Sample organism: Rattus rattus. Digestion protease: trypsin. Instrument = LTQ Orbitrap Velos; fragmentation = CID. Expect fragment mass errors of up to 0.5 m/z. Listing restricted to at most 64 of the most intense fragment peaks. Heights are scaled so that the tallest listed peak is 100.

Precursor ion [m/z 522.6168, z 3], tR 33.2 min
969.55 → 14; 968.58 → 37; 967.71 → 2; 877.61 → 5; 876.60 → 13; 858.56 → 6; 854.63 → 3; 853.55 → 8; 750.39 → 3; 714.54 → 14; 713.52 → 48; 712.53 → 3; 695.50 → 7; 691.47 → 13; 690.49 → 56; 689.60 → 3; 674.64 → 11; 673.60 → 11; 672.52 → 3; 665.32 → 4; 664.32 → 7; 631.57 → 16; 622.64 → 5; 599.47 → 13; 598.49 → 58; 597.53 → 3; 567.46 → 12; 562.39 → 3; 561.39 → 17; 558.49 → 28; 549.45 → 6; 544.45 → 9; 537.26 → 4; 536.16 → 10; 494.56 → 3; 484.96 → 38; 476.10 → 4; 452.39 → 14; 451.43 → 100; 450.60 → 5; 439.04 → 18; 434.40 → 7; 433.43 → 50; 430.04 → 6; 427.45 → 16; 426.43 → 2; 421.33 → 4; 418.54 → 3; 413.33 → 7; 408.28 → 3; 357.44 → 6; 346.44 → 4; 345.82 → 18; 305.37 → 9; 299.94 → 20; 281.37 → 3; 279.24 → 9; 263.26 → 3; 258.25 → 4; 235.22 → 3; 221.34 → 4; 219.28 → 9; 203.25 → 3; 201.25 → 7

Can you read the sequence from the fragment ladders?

Precursor m/z 522.6168, charge 3+, neutral mass 1564.829 Da.

Beginning at water plus a proton (19.018), read the y ions from the C-terminus:
y1 451.43: +432.41 = K(+304.21)
y2 598.49: +147.06 = F
y3 713.52: +115.03 = D
y4 876.60: +163.08 = Y
Remaining mass between the last y ion and MH+: 689.24 = a gap, left open

b fragments, read from the N-terminus, starting with one proton (1.007):
b2 561.39: +560.38 = maybe Q + Q, after taking off the terminal +304.21
b3 690.49: +129.10 = E
b4 853.55: +163.06 = Y
b5 968.58: +115.03 = D
From the end of the b ladder to the whole peptide (MH+, less water): 579.25 = maybe F + K(+304.21), or K(+304.21) + M(+15.99); order not shown

These singly charged ions give only part of the sequence: (560.38 Da)EYDFK(itraq8).

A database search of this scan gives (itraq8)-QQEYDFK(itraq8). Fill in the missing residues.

560.38: (itraq8)-QQ, 560.323 by calculation
The whole peptide comes to 1564.835 Da, against 1564.829 measured.

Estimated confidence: near certain
Peak assignments:
299.94: y2++
345.82: b3++
427.45: b4++
433.43: b1 or y1-H2O
439.04: y4++
451.43: y1
452.39: y1 13C
484.96: b5++
544.45: b2-NH3
558.49: b6++ or y6-H2O++
561.39: b2
562.39: b2 13C
567.46: y6++
598.49: y2
599.47: y2 13C
672.52: b3-H2O
690.49: b3
691.47: b3 13C
695.50: y3-H2O
713.52: y3
714.54: y3 13C
853.55: b4
854.63: b4 13C
858.56: y4-H2O
876.60: y4
877.61: y4 13C
968.58: b5
969.55: b5 13C